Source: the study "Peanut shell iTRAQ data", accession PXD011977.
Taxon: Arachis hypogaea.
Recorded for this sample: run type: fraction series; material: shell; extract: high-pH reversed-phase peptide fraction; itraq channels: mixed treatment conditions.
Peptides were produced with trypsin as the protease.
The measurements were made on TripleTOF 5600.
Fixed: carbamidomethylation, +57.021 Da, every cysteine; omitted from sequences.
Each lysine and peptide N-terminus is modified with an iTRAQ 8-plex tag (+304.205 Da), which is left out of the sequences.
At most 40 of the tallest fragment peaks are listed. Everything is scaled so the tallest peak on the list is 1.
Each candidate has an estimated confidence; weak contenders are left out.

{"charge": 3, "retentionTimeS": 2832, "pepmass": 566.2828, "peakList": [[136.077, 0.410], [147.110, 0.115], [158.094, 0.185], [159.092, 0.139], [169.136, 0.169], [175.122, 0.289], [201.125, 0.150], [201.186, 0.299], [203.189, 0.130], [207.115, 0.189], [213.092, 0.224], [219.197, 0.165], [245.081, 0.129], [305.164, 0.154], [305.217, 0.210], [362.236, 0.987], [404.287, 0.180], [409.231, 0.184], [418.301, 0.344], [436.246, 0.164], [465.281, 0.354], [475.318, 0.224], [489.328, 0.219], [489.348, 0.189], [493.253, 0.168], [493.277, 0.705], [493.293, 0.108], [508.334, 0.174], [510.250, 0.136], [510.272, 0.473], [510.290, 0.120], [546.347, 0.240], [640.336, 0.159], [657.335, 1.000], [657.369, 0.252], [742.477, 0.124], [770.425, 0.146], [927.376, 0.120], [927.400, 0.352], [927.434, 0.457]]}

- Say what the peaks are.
  657.335 [y5]; 362.236 [b1]; 493.277 [b2]; 510.272 [y4]; 927.434 [b6]; 465.281 [a2]; 175.122 [y1]; 158.094 [y1-NH3]; 493.253 [y4-NH3]; 640.336 [b3]; 305.164 [y2-NH3]; 770.425 [y6]

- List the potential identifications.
  GMFGDDIFTSFR 99%

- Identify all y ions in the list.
  y1, y4, y5 and y6.

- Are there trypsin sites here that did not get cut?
  None.

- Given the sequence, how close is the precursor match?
  The error is +1.9 ppm relative to the theoretical m/z of 566.2817.

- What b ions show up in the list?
  b1, b2, b3 and b6.